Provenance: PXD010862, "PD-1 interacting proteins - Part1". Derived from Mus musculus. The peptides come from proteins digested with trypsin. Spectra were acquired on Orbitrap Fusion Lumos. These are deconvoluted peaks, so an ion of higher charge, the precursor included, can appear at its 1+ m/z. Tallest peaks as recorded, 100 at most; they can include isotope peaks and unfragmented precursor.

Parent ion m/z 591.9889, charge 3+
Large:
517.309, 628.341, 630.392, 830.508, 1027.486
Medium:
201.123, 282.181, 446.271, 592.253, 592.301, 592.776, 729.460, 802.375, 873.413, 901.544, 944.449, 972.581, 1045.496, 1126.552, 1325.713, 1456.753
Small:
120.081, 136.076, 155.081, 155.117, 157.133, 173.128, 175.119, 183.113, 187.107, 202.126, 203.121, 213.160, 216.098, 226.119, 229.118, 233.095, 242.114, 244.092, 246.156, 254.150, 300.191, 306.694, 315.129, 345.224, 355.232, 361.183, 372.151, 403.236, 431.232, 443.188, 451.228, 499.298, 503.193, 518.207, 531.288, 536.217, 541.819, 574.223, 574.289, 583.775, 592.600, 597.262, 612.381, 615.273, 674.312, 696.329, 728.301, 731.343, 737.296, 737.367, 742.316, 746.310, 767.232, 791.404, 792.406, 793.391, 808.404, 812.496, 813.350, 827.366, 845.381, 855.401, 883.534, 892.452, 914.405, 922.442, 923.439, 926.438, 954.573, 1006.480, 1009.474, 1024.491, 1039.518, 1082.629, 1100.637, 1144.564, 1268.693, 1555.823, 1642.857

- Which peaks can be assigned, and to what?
  173.128 [a2], 175.119 [y1], 183.113 [b2-18], 187.107 [internal SV], 201.123 [b2], 202.126 [b2 iso1], 213.160 [internal VL], 244.092 [internal GGE], 246.156 [y2], 282.181 [b3-18], 300.191 [b3], 306.694 [y6-18^2+], 315.129 [internal GEQ], 345.224 [y3], 372.151 [internal GGEQ], 403.236 [a4], 431.232 [b4], 446.271 [y4], 499.298 [y5-18], 517.309 [y5], 541.819 [y11-18^2+], 612.381 [y6-18], 630.392 [y6], 674.312 [b7], 729.460 [y7], 802.375 [b8], 812.496 [y8-18], 830.508 [y8], 855.401 [b9-18], 873.413 [b9], 883.534 [y9-18], 901.544 [y9], 926.438 [b10-18], 944.449 [b10], 954.573 [y10-18], 972.581 [y10], 1027.486 [b11-18], 1045.496 [b11], 1082.629 [y11-18], 1100.637 [y11], 1126.552 [b12-18], 1144.564 [b12], 1268.693 [y13-18], 1325.713 [y14-18], 1456.753 [y15-18], 1555.823 [y16-18], 1642.857 [y17-18]

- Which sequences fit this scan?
  ISVMGGEQAATVLATVAR - 0.99

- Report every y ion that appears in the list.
  y1, y2, y3, y4, y5, y6, y7, y8, y9, y10 and y11.

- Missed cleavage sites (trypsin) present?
  No missed cleavages.

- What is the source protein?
  Methylcrotonoyl-CoA carboxylase beta chain, mitochondrial (Mccc2, Q3ULD5), residues 470 to 487.

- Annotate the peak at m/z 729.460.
  The peak at m/z 729.460 comes from y7, that is, the last 7 residues (VLATVAR), charge 1+.